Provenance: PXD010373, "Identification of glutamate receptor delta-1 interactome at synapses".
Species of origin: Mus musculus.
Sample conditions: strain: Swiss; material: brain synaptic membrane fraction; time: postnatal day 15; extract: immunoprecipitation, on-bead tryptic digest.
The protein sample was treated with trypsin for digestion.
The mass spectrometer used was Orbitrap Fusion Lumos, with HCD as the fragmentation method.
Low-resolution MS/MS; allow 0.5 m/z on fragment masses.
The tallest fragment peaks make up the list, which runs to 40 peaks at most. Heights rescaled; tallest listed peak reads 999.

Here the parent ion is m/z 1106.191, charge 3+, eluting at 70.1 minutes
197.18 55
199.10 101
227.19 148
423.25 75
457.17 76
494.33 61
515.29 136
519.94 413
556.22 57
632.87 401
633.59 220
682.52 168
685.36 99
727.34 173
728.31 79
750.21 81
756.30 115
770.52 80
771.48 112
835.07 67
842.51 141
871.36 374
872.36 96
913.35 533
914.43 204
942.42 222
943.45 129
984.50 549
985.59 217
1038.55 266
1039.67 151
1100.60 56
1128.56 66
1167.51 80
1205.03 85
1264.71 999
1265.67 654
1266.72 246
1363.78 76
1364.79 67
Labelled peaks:
y5	515.29
y8 +GAQ	771.48
y9 +A	842.51
y11 +PV	1038.55
y11++	519.94
y13 +PE	1264.71
y13++	632.87
y14 +V	1363.78
y14++	682.52
b8	727.34
b9 +W	913.35
b9++	457.17
b10 +A	984.50
b15++	770.52
b16++ +E	835.07
a2	197.18
y12 or y23++	1167.51
prec-H2O+++	1100.60
b8 isotope	728.31
b9 isotope	914.43
b10 isotope	985.59
y11 isotope	1039.67
y13 isotope	1265.67
y14 isotope	1364.79
Putative peptide: HSSSGSLAWAPDDEVEADVVPEPVAGAQPAAEK 0.90
PTMs: none; Calculated monoisotopic mass: 3315.5531 Da; Intensity explained: 73%; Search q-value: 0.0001